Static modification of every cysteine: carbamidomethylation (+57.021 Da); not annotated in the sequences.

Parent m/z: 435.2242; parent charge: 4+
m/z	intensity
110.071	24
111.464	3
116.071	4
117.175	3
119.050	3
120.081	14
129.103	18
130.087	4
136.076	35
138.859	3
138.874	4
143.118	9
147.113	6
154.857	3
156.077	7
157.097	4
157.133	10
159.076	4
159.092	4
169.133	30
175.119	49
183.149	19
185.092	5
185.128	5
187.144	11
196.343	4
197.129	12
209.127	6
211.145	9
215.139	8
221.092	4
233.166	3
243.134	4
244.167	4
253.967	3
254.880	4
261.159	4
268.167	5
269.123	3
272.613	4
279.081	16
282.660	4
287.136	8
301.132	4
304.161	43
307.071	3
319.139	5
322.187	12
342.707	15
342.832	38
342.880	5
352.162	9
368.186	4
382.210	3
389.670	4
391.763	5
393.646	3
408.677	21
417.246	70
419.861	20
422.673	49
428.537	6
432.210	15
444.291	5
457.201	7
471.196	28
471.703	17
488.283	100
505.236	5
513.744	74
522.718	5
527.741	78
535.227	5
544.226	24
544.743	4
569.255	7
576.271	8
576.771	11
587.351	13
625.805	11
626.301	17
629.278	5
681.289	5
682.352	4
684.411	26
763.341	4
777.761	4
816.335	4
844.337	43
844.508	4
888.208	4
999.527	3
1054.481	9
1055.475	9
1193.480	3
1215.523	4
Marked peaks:
110.071: H immonium
136.076: Y immonium
157.133: int(AL-CO)
169.133: int(PV-CO)
175.119: y1
183.149: int(PL-CO)
185.128: int(AL)
197.129: int(PV)
209.127: y3++
211.145: int(PL)
215.139: int(LE-CO)
221.092: b2
243.134: int(LE)
268.167: int(PVA)
272.613: b5++
287.136: y2-NH3
301.132: int(YH)
304.161: y2
342.707: y6++
352.162: b9+++
417.246: y3
422.673: b7++
471.196: b8++
488.283: y4
527.741: b9++
576.271: b10++
587.351: y5
625.805: b11++
626.301: b11++ M+1
684.411: y6
844.337: b7
1054.481: b9
Candidate: YGAHN(+0.98)YHPLPVALER, highly likely
Formula: C80H116N22O22 | Share of listed intensity explained: 59% | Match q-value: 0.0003 | Protein's organism: Mus musculus | Order not shown by the fragments: Y1-G2, A3-N5, Y6-H7

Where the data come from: This one is from Mus musculus. Sample conditions: material: primary myoblasts; genotype: floxed control (Tnf flox); time: 2 days differentiation; extract: cytoplasmic protein fraction. The peptides result from digestion with trypsin. Fragmentation: HCD; instrument: Orbitrap Exploris 480.